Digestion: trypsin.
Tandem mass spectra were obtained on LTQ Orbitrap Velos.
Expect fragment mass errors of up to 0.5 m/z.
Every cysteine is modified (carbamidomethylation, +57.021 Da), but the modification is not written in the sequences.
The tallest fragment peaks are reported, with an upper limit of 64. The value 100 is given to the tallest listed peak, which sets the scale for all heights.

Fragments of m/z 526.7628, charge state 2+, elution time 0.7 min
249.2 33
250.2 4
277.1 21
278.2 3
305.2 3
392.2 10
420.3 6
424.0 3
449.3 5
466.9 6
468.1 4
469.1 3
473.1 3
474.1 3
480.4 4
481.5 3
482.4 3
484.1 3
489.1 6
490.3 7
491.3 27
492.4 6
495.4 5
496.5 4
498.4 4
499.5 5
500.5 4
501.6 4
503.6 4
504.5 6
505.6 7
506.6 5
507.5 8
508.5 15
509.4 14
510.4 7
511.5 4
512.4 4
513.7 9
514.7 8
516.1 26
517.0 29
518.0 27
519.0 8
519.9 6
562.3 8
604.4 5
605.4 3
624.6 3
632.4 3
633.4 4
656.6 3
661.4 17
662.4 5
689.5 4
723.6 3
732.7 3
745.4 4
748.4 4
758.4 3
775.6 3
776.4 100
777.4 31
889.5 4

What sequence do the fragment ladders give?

For the precursor at m/z 526.7628 in charge state 2+, the neutral mass is 1051.511 Da.

We read the y series from the C-terminus, starting from water plus a proton (19.018):
y ion 305.2: +286.2 = an open gap
y ion 420.3: +115.1 = D
y ion 491.3: +71.0 = A
y ion 604.4: +113.1 = L/I
y ion 661.4: +57.0 = G
y ion 776.4: +115.0 = D
y ion 889.5: +113.1 = L/I
Difference between MH+ and the last y ion: 163.0 = Y

b series from the N-terminal end, starting value H+ (1.007):
b2 277.1: +276.1 = a gap that may be E + F, or E + M(+15.99), or L/I + Y (this step gives no order)
b3 392.2: +115.1 = D
b4 449.3: +57.1 = G
b5 562.3: +113.0 = L/I
b6 633.4: +71.1 = A
b7 748.4: +115.0 = D
Delta (MH+ - H2O - last b): 286.1 = an open gap

Combined: YLDGLAD{286.2}. These steps give only the mass of each gap. L = Leu or Ile.

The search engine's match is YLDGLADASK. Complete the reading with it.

286.2 Da is ASK, whose residues add up to 286.164.
Calculated mass 1051.519 Da; observed 1051.511 Da.

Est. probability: 0.99
Interpreted peaks: 249.2 a2, 277.1 b2, 305.2 y3, 392.2 b3, 420.3 y4, 449.3 b4, 491.3 y5, 492.4 y5 M+1, 562.3 b5, 604.4 y6, 633.4 b6, 661.4 y7, 662.4 y7 M+1, 748.4 b7, 758.4 y8-18, 776.4 y8, 777.4 y8 M+1, 889.5 y9